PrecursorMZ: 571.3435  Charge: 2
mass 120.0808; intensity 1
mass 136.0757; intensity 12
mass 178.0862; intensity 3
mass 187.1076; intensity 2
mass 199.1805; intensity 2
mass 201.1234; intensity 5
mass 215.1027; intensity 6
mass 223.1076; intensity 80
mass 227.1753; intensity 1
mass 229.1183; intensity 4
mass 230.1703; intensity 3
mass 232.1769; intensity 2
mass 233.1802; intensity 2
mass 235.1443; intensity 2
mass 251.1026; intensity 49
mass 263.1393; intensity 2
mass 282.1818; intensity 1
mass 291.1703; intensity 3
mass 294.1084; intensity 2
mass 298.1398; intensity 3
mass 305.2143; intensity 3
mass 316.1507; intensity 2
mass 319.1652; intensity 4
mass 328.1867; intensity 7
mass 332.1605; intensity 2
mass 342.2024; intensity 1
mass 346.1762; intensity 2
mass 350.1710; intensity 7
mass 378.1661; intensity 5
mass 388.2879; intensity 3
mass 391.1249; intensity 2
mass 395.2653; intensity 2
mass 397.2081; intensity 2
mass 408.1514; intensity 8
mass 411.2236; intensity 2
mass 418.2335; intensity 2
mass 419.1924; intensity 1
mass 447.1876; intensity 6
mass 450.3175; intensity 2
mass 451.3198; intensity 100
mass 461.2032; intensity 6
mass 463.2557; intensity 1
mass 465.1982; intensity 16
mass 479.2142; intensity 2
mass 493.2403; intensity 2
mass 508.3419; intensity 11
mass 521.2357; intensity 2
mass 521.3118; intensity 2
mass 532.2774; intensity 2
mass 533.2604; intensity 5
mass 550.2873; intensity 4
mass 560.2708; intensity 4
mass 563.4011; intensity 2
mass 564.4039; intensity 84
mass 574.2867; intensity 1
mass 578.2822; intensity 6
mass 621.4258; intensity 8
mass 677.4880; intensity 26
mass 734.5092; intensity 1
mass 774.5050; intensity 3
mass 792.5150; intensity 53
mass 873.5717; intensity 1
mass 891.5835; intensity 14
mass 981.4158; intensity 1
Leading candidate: SYVDLLK[+304.2071] (confidence 98%)
Modifications: a TMTpro tag on K7 | Formula: C47[13C]7H89N9[15N]2O15 | Calculated monoisotopic mass: 1140.6715 Da | Intensity explained: 84% | Bond coverage: 5 of 6 | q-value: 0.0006 | Source protein: N-alpha-acetyltransferase 15, NatA auxiliary subunit (Naa15, Q80UM3) | Location: 537-543 | Organism: Mus musculus | Precursor neutral mass: 1140.672 Da | Residues whose order the peaks leave open: S1-Y2
Ions assigned: Imm-Y (136.08); internal VD-CO (187.11); internal LL-CO (199.18); internal DL-CO (201.12); internal VD (215.10); a2 (223.11); internal LL (227.18); internal DL (229.12); internal YV-CO (235.14); b2 (251.10); internal YV (263.14); intact tag (305.21); internal VDL (328.19); b3-H2O (332.16); internal DLL (342.20); b3 (350.17); internal YVD (378.17); b4-H2O (447.19); y1 (451.32); b4 (465.20); a5 (550.29); b5-H2O (560.27); y2 (564.40); b5 (578.28); y3 (677.49); y4-H2O (774.51); y4 (792.52); y5-H2O (873.57); y5 (891.58)

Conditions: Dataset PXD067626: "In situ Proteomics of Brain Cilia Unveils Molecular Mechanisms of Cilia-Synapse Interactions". Source species: Mus musculus. The sample: extract: streptavidin-enriched biotinylated proteins; fraction: fraction 4. Digestion of the proteins employed trypsin. Fragment ions were generated by HCD.